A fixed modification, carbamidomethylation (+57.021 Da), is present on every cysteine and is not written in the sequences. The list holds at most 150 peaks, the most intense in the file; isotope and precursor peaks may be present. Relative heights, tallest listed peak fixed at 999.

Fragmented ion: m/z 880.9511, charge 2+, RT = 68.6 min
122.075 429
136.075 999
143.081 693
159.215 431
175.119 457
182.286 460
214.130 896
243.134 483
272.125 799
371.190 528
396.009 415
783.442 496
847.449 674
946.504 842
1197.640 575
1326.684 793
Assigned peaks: y1 +R (175.119), y7 (847.449), y8 +V (946.504), b2 +AA (143.081), b3 +E (272.125), b4 +V (371.190), y7-CH4SO (783.442)
Top candidate: AAEVESEVVNQLM[+15.9949]GLR
Probability correct: 0.90
Matched intensity: 45%
Cleavages seen: 6 of 15
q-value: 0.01
Protein match: PH domain-containing protein (ASPBRDRAFT_53404, A0A1L9UNP8)
Protein positions: 244-259
Protein's organism: Aspergillus brasiliensis
Neutral mass: 1759.888 Da
Order not fixed by the main ion series: E5-V8, N10-L15

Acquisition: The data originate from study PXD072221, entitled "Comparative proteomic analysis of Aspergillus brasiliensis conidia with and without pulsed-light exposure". organism=Aspergillus brasiliensis CBS 101740. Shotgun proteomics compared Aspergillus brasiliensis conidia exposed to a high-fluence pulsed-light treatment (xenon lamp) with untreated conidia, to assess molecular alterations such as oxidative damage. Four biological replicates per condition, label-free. Experimental condition: strain: CBS 101740; material: conidia; treatment: untreated control; dose: 0 J/cm2. The sample was digested using trypsin. Instrument | Q Exactive HF.